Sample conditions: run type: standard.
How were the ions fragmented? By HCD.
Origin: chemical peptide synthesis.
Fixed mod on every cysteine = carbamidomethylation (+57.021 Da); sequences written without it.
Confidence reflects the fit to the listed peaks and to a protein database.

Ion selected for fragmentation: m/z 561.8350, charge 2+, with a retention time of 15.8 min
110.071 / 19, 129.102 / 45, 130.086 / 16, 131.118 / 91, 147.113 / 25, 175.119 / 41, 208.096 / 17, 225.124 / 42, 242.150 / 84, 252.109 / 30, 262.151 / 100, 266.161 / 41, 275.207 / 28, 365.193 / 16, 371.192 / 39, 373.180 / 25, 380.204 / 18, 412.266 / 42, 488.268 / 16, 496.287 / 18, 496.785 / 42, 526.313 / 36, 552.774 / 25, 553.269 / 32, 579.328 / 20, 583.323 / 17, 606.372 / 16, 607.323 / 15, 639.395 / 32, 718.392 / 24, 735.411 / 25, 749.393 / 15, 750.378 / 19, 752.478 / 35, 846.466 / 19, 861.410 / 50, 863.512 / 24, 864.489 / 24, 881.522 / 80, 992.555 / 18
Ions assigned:
immonium H	110.071
y1-H2O	129.102
y1-NH3	130.086
y1	147.113
b2-NH3	225.124
b2	242.150
internal NH	252.109
internal HK	266.161
y2	275.207
internal INH	365.193
b3	371.192
internal NHK	380.204
y3	412.266
y8-H2O^2	496.287
y8-NH3^2	496.785
y4	526.313
y5	639.395
y6	752.478
y7-H2O	863.512
y7-NH3	864.489
y7	881.522
y8-NH3	992.555
Candidate peptides:
1. LQELINHKK (prob. 0.99)
Modified residues: none
Theoretical neutral mass: 1121.6557 Da
Error: -0.2 ppm
Share of listed intensity explained: 57%
Bond coverage: 7 of 8